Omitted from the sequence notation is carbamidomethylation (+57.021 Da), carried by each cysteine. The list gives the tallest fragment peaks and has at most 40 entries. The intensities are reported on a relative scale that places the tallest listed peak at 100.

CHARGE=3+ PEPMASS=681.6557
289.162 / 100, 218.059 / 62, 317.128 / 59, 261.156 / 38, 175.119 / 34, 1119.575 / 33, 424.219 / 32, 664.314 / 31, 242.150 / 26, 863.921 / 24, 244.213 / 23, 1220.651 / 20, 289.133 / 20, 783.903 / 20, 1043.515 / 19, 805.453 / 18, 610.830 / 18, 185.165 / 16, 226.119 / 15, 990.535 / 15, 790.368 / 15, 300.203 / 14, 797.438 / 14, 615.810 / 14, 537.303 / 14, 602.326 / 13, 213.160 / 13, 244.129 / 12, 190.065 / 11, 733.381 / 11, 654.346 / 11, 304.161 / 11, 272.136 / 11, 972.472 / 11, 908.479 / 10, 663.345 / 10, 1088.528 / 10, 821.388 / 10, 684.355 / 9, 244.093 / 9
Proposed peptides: {"CGVCTASSPSKEEIIYNK": "99%"}
Theoretical neutral mass: 2041.9449 Da
Explained intensity: 43%
Bonds covered: 10 of 17
Taxon: Entamoeba histolytica
Neutral mass: 2041.945 Da
Assigned peaks:
  261.156 y2
  424.219 y3
  537.303 y4
  908.479 y7
  1220.651 y10
  610.830 y10(2+)
  654.346 y11(2+)
  733.381 y13(2+)
  783.903 y14(2+)
  863.921 y15(2+)
  218.059 b2
  317.128 b3
  244.129 y2-NH3
  190.065 a2
  289.133 a3
  684.355 internal PSKEEI

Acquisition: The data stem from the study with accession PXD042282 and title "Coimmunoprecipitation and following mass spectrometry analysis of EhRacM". The sample was obtained from Entamoeba histolytica HM-1:IMSS. Sample details: strain: HM-1:IMSS; material: trophozoites; genotype: empty vector (pEhEx-HA mock); treatment: DSP crosslinking; medium: BIS medium; extract: anti-HA co-immunoprecipitation eluate. Proteolysis was carried out with trypsin. The mass spectrometer used for acquisition was Orbitrap Fusion Lumos.